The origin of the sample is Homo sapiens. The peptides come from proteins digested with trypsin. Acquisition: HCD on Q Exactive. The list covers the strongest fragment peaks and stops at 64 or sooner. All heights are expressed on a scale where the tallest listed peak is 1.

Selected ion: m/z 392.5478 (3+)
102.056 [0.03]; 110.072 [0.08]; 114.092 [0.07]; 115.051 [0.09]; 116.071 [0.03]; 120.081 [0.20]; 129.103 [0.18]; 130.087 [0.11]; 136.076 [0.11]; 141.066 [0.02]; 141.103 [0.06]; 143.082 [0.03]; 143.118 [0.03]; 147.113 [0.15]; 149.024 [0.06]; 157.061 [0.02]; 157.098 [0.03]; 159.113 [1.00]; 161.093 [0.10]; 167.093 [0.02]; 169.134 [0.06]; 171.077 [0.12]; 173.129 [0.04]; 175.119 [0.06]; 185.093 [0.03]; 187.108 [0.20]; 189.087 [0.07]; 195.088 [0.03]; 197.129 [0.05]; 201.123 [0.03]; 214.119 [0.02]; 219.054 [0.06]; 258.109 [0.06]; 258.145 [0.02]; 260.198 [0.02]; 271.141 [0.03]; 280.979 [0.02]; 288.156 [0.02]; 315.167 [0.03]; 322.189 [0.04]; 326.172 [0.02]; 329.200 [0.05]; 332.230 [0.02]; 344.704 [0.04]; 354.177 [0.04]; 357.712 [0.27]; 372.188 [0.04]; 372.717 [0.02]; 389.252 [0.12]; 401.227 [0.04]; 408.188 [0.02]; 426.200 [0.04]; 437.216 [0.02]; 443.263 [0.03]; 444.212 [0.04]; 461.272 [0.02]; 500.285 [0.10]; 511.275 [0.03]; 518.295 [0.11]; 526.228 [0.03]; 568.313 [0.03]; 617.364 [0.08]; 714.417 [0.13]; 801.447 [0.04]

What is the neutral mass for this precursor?
With 1.00728 as the proton mass, (m/z − 1.00728) × 3 = 1174.622 Da.

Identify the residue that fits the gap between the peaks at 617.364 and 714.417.
Observed 97.053, residue mass 97.053, matched to proline (P).

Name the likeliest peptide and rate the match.
SVTSSPVEK[+114.0429]K
Est. probability: 99%

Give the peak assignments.
147.113 is y1, 389.252 is y2, 518.295 is y3, 617.364 is y4, 714.417 is y5, 357.712 is y5²⁺, 801.447 is y6, 401.227 is y6²⁺, 187.108 is b2, 288.156 is b3, 129.103 is y1-H2O, 130.087 is y1-NH3, 500.285 is y3-H2O, 444.212 is b5-H2O, 159.113 is a2, 157.098 is int. SP-CO, 161.093 is int. TS-CO, 169.134 is int. PV-CO, 171.077 is int. TS-H2O, 173.129 is int. VT-CO, 185.093 is int. SP, 189.087 is int. TS, 197.129 is int. PV, 201.123 is int. VT, 326.172 is int. PVE, 354.177 is int. EK[+114.0429]-H2O, 372.188 is int. EK[+114.0429], 568.313 is int. PVEK[+114.0429], 102.056 is Imm-E

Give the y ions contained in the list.
y1, y2, y3, y4, y5 and y6.

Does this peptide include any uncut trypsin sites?
Zero.

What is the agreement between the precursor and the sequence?
A theoretical m/z of 392.5471 puts the error at +1.9 ppm.

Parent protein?
Meiosis regulator and mRNA stability factor 1 (MARF1, Q9Y4F3), residues 712 to 721.